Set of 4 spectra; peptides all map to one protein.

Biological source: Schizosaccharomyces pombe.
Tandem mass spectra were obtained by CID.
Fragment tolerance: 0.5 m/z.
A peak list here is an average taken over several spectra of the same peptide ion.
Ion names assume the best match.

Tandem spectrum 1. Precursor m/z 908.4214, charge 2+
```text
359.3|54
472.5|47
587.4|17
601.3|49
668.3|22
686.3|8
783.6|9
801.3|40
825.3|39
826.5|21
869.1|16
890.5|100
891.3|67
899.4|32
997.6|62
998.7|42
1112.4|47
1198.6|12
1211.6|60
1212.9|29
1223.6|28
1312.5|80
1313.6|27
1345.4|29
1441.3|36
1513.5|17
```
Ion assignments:
y3: 359.3
y4: 472.5
y5: 601.3
y7: 825.3
y9: 997.6
y10: 1112.4
y11: 1211.6
y12: 1312.5
b6-H2O: 587.4
b7-H2O: 686.3
b8-H2O: 801.3
prec-H2O++: 899.4
y9 13C: 998.7
y12 13C: 1313.6
Best match: ESSTVTVDGDSHELPSR, probability 0.99

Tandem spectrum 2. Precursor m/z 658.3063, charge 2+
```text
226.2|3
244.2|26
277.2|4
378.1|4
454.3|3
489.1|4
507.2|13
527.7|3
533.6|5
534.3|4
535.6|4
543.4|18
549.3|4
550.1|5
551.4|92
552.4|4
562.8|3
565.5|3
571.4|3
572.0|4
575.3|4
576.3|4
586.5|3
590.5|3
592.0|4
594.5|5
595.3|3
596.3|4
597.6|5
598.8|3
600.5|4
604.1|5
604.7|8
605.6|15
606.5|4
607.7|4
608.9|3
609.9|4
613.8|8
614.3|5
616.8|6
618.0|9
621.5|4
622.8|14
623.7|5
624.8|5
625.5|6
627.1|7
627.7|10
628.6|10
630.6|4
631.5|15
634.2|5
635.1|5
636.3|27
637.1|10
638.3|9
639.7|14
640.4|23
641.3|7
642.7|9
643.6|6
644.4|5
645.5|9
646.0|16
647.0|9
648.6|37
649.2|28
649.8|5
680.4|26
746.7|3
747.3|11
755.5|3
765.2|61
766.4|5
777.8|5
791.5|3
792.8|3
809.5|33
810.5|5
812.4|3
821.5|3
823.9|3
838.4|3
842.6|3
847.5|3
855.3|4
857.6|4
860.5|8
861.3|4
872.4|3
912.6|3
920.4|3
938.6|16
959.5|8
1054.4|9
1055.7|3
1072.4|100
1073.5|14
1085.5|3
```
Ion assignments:
y2: 244.2
y4: 454.3
y5: 551.4
y6: 680.4
y7: 809.5
y8: 938.6
y9: 1085.5
y9++: 543.4
b3: 378.1
b4: 507.2
b5: 636.3
b6: 765.2
b8: 959.5
b9: 1072.4
y2-H2O: 226.2
y7-H2O: 791.5
b4-H2O: 489.1
b6-H2O: 747.3
b9-H2O: 1054.4
prec-H2O++: 649.2
y5 13C: 552.4
y7 13C: 810.5
b9 13C: 1073.5
Best match: DDFEEEPPLPK, probability 0.99

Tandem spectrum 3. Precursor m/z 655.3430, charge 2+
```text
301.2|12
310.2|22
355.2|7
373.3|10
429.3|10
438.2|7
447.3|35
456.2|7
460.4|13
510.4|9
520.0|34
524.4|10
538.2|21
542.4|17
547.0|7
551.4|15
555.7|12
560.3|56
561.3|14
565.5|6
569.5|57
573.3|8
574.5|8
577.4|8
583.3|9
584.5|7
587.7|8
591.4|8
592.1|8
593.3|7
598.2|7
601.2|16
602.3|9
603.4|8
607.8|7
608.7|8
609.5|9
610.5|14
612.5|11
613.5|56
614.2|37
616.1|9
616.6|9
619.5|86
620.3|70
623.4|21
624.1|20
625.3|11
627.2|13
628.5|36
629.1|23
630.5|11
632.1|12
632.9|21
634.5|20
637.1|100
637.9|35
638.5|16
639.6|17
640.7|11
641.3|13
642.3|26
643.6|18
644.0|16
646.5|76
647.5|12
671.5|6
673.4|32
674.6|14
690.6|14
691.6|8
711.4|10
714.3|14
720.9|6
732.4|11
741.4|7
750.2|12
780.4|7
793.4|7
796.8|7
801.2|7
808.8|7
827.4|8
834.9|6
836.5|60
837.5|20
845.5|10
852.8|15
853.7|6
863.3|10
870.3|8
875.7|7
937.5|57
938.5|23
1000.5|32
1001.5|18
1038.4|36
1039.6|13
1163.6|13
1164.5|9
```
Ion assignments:
y2: 310.2
y3: 447.3
y4: 560.3
y5: 673.4
y6: 836.5
y7: 937.5
y8: 1038.4
y8++: 520.0
y9++: 569.5
b4: 373.3
b9: 1000.5
b10: 1163.6
b4-H2O: 355.2
b5-H2O: 456.2
b7-H2O: 732.4
b8-H2O: 845.5
prec-H2O++: 646.5
y4 13C: 561.3
y5 13C: 674.6
y6 13C: 837.5
y7 13C: 938.5
b9 13C: 1001.5
y8 13C: 1039.6
b10 13C: 1164.5
Best match: GDVTTYLIHYK, probability 0.99

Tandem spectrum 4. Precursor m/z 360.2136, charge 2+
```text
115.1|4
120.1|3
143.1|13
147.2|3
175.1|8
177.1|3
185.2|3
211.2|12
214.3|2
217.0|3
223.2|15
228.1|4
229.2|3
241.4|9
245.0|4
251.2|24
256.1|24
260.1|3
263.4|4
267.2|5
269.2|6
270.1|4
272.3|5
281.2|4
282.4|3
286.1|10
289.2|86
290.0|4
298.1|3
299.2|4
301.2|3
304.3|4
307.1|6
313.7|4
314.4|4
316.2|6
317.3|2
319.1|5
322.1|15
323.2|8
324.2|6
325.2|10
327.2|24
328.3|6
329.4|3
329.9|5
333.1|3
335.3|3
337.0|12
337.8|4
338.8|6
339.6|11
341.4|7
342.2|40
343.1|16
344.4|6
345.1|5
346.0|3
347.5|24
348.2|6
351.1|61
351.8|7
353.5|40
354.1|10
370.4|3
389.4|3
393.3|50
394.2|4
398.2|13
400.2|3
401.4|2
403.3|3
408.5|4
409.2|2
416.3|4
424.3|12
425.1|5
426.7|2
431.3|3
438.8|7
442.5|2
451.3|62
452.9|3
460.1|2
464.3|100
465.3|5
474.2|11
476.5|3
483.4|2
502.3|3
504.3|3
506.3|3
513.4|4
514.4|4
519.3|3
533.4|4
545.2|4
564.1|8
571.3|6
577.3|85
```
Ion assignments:
y1: 175.1
y2: 322.1
y3: 393.3
y4: 464.3
y5: 577.3
y5++: 289.2
b2: 143.1
b3: 256.1
b4: 327.2
b5: 398.2
a2: 115.1
prec-H2O++: 351.1
immonium F: 120.1
y3 13C: 394.2
y4 13C: 465.3
Best match: AAIAAFR, probability 0.99

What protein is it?
Chromatin modification-related protein eaf3 (alp13, O13953).

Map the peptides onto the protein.
GDVTTYLIHYK (31-41), ESSTVTVDGDSHELPSR (107-123), DDFEEEPPLPK (159-169), AAIAAFR (206-212).

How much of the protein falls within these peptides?
46/337 residues (14%).